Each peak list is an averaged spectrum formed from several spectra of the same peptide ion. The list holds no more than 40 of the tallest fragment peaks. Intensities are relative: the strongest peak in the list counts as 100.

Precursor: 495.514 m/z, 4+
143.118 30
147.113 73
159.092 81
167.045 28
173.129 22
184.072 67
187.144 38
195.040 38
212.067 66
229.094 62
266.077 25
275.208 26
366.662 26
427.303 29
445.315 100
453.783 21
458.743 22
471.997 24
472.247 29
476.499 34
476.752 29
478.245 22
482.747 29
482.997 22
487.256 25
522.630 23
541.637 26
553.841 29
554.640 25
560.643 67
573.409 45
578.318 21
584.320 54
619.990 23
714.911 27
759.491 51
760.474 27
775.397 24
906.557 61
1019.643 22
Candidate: NNAGGHANHSLFWKGLKK (almost certain, 99%)
Formula: C89H135N29O23; Share of listed intensity explained: 58%; Backbone bonds with an ion: 13 of 17
Ion assignments: y1 147.113, imm W 159.092, b2-NH3 212.067, b2 229.094, y2 275.208, y4-H2O 427.303, y4 445.315, y7++ 453.783, y13+++ 522.630, y14+++ 541.637, y9++ 553.841, y15+++ 560.643, y5 573.409, y16+++ 584.320, y12++ 714.911, y6 759.491, y7 906.557, y8 1019.643

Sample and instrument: Sampled organism(s): Escherichia coli. Ions fragmented via HCD.